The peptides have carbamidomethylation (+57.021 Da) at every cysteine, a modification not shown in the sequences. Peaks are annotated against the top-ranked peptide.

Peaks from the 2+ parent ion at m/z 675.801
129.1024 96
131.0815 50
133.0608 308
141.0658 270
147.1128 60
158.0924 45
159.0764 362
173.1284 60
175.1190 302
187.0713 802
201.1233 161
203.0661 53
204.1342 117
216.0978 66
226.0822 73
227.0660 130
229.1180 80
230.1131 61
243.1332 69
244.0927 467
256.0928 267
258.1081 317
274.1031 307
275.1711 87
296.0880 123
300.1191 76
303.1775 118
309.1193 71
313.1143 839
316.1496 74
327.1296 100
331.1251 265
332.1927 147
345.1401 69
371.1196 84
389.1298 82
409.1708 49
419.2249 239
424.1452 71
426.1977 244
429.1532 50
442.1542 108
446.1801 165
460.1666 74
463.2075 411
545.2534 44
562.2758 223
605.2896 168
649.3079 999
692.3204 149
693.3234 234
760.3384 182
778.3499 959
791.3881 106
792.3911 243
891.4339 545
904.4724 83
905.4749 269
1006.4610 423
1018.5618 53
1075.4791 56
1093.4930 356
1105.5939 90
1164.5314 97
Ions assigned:
* 175.1190 = y1 +R
* 303.1775 = y2 +Q
* 463.2075 = y3 +C
* 562.2758 = y4 +V
* 649.3079 = y5 +S
* 778.3499 = y6 +E
* 891.4339 = y7 +L
* 1006.4610 = y8 +D
* 1093.4930 = y9 +S
* 1164.5314 = y10 +A
* 187.0713 = b2 +AD
* 258.1081 = b3 +A
* 345.1401 = b4 +S
* 460.1666 = b5 +D
* 158.0924 = y1-NH3
* 446.1801 = y3-NH3
* 545.2534 = y4-NH3
* 760.3384 = y6-H2O
* 1075.4791 = y9-H2O
* 327.1296 = b4-H2O
* 442.1542 = b5-H2O
* 159.0764 = a2
* 230.1131 = a3
* 201.1233 = int(DL-CO)
* 203.0661 = int(SD)
* 229.1180 = int(DL)
* 243.1332 = int(LE)
* 256.0928 = int(DAS-H2O)
* 274.1031 = int(DAS)
* 316.1496 = int(SDL)
* 389.1298 = int(DASD)
Leading candidate: ADASDLESVCQR
Conf.: 99%
Other possibilities: none in contention
Mods: only the fixed ones; Chemical formula: C52H87N17O23S; Calculated mass: 1349.5881 Da; Matched intensity: 59%; Bonds covered: 10 of 11; Organism: Spodoptera frugiperda; Neutral mass: 1349.587 Da; Order taken from the database: A1-D2

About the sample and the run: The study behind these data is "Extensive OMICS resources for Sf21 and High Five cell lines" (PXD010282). The study covers Spodoptera frugiperda and Trichoplusia ni. Sample details: strain: Sf21; material: cells; extract: tryptic peptides, high pH reversed-phase prefractionated; method: MaxQuant Andromeda peak list, HCD FTMS. Cleaved with trypsin. Peaks come from MaxQuant's processed lists, in which most multiply charged fragments are given as 1+.